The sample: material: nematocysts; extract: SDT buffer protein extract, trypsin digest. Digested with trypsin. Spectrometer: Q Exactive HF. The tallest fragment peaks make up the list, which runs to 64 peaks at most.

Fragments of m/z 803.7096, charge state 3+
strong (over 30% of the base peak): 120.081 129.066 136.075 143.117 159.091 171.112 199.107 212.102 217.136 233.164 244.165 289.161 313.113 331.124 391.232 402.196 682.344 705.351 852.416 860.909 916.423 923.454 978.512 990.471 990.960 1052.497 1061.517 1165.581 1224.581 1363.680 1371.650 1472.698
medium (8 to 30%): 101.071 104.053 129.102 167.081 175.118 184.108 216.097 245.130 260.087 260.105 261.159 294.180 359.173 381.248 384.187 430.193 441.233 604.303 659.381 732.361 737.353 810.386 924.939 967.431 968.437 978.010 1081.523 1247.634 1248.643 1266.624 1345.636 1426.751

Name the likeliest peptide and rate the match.
AGADVM(ox)QTFTFYASEDKLENR
Certainty: 99%
Alternative assignments: none in contention

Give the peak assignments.
| m/z | ion |
|---|---|
| 101.07 | a2 |
| 104.05 | M immonium |
| 120.08 | F immonium |
| 129.07 | b2 |
| 136.08 | Y immonium |
| 175.12 | y1 |
| 289.16 | y2 |
| 659.38 | y5 |
| 810.39 | y13^2+ |
| 860.91 | y14^2+ |
| 916.42 | y15-NH3^2+ |
| 924.94 | y15^2+ |
| 1061.52 | y9 |
| 1224.58 | y10 |
| 1371.65 | y11 |
| 1472.70 | y12 |

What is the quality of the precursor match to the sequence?
m/z (calc) = 803.7058; error = +4.8 ppm.